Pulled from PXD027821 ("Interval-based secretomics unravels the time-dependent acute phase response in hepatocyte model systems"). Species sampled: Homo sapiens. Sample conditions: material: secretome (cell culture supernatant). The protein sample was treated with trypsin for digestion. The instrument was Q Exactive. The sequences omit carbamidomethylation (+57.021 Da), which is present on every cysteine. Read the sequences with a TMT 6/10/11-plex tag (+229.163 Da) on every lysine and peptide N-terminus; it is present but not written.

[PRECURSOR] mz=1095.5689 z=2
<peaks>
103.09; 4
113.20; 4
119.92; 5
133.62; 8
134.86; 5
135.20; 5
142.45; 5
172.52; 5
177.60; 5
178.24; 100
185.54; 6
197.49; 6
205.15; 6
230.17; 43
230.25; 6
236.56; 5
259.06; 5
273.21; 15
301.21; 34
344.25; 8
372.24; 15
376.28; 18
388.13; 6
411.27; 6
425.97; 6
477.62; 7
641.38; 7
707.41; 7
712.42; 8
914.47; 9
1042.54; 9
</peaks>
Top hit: AAPTAASDQPDSAATTEK
Certainty: 0.90
PTMs: only the fixed ones | Elemental formula: C86[13C]8H154N22[15N]2O35 | Intensity explained: 46% | Backbone bonds with an ion: 8 of 17 | Source protein: Partner of Y14 and mago (PYM1, Q9BRP8) | Location: 133-150 | Measured neutral mass: 2189.123 Da | Stretches of unproven order: P3-A5, S7-D8, P10-A14, T15-E17
Interpreted peaks:
<peaks>
103.09; 4 "n/a"
113.20; 4 "n/a"
119.92; 5 "n/a"
133.62; 8 "n/a"
134.86; 5 "n/a"
135.20; 5 "n/a"
142.45; 5 "n/a"
172.52; 5 "n/a"
177.60; 5 "n/a"
178.24; 100 "n/a"
185.54; 6 "n/a"
197.49; 6 "n/a"
205.15; 6 "n/a"
230.17; 43 "intact tag"
230.25; 6 "n/a"
236.56; 5 "n/a"
259.06; 5 "n/a"
273.21; 15 "a1"
301.21; 34 "b1"
344.25; 8 "a2"
372.24; 15 "b2"
376.28; 18 "y1"
388.13; 6 "n/a"
411.27; 6 "n/a"
425.97; 6 "n/a"
477.62; 7 "n/a"
641.38; 7 "b5"
707.41; 7 "y4"
712.42; 8 "b6"
914.47; 9 "b8"
1042.54; 9 "b9"
</peaks>